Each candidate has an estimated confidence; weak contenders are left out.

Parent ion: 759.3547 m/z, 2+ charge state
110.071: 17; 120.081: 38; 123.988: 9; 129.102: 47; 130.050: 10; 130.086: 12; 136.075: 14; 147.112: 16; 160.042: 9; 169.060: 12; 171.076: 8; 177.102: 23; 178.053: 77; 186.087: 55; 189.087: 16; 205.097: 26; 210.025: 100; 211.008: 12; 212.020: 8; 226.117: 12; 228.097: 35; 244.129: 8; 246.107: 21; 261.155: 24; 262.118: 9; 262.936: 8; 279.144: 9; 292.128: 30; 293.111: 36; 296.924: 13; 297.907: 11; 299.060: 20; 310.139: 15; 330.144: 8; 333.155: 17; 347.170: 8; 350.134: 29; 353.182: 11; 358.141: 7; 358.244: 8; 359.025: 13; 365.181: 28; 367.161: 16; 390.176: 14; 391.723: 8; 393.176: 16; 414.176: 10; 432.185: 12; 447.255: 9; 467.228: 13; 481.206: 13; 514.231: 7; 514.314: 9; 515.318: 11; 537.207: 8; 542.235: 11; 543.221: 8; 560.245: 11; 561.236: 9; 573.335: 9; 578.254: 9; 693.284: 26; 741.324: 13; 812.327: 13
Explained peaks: y1 147.11, y4 481.21, y6 693.28, y1-H2O 129.10, y1-NH3 130.09, F immonium 120.08, Y immonium 136.08
Candidates, best first: {"KSGIYFEPDC(cam)SSK": 0.40, "other": 0.60}
Neutral mass: 1516.695 Da

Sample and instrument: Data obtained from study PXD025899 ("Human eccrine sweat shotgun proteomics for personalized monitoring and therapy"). Derived from Homo sapiens. Digestion enzyme: trypsin. The measurements used Q Exactive Plus as the mass spectrometer and HCD for fragmentation.